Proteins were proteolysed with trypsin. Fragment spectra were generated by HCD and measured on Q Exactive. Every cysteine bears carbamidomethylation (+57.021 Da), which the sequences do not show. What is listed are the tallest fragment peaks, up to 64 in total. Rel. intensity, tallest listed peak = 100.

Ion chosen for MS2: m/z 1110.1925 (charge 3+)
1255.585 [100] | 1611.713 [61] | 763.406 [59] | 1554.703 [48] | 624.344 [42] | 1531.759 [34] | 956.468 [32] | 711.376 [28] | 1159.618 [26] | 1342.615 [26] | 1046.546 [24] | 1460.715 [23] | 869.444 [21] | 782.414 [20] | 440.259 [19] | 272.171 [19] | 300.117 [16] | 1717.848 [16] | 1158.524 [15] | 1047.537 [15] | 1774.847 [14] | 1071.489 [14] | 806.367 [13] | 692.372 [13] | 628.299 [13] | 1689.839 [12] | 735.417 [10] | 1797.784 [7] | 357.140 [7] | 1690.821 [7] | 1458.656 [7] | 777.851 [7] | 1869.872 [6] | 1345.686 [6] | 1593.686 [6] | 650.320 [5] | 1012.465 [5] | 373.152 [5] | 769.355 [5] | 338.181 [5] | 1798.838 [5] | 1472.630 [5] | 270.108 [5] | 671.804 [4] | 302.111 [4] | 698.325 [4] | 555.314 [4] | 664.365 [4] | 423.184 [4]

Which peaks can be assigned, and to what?
270.108 = int GPD, 272.171 = y2, 300.117 = int PDS, 302.111 = int WD, 338.181 = b6-NH3^2+, 357.140 = int GPDS, 440.259 = y4, 555.314 = b5, 624.344 = y6, 628.299 = y13^2+, 671.804 = y14^2+, 692.372 = b6, 698.325 = int PWLWD, 711.376 = y7, 763.406 = b7, 769.355 = y16-NH3^2+, 777.851 = y16^2+, 782.414 = y8, 806.367 = y17^2+, 869.444 = y9, 956.468 = y10, 1046.546 = b9, 1071.489 = y11, 1158.524 = y12, 1159.618 = b10, 1255.585 = y13, 1342.615 = y14, 1345.686 = b11, 1460.715 = b12, 1531.759 = b13, 1554.703 = y16, 1593.686 = y17-H2O, 1611.713 = y17, 1689.839 = a14, 1717.848 = b14, 1774.847 = b15, 1797.784 = y18

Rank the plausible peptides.
#1 LLEQAHAPWLWDAWGPDSPSDSSASPSPAPR [near certain]

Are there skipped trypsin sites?
Zero missed sites.

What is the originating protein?
Centriole, cilia and spindle-associated protein (Ccsap, Q8QZT2), residues 39 to 69.

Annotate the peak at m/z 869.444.
The ion at m/z 869.444 is y9, corresponding to the last 9 residues (SASPSPAPR), charge 1+.